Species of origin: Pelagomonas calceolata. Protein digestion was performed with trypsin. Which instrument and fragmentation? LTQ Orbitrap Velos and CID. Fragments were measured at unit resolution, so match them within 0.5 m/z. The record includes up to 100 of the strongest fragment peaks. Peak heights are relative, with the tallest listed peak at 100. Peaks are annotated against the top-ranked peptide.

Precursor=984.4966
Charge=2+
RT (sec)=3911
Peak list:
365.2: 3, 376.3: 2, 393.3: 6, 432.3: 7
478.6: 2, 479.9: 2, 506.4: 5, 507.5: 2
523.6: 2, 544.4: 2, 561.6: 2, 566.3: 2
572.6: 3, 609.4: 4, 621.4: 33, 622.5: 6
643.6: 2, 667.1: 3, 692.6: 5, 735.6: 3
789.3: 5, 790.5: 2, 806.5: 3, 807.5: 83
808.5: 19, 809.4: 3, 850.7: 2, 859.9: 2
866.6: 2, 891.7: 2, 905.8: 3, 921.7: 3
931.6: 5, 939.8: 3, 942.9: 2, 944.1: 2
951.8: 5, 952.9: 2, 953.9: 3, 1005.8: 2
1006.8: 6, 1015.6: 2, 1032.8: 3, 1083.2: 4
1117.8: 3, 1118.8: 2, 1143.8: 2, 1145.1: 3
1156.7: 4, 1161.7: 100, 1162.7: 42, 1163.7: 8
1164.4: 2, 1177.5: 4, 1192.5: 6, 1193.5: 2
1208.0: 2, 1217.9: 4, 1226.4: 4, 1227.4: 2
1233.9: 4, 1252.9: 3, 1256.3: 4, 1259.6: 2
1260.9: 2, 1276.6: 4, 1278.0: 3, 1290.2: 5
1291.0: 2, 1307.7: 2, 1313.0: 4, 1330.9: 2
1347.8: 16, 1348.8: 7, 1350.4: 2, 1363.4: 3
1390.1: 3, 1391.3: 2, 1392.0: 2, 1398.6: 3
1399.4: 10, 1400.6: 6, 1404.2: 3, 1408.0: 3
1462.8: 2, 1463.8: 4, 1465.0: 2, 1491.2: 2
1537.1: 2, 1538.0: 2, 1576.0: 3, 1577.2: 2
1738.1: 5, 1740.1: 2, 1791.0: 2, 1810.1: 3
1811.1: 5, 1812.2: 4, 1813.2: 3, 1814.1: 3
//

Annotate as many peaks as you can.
[(393.3, "b1"), (432.3, "y4"), (506.4, "b2"), (507.5, "b2 iso1"), (621.4, "b3"), (622.5, "b3 iso1"), (692.6, "b4"), (807.5, "y7 or b5"), (1015.6, "b7-NH3"), (1161.7, "y10"), (1162.7, "y10 iso1"), (1276.6, "y11"), (1347.8, "y12"), (1348.8, "y12 iso1"), (1462.8, "y13")]

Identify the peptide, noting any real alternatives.
- (tmt)-YLDADPQEFVEGTVR - 0.99

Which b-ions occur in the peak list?
b1, b2, b3 and b4.

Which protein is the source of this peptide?
S1 motif domain-containing protein (PCAL00307_LOCUS4594, A0A7S3ZNT6), residues 182 to 196.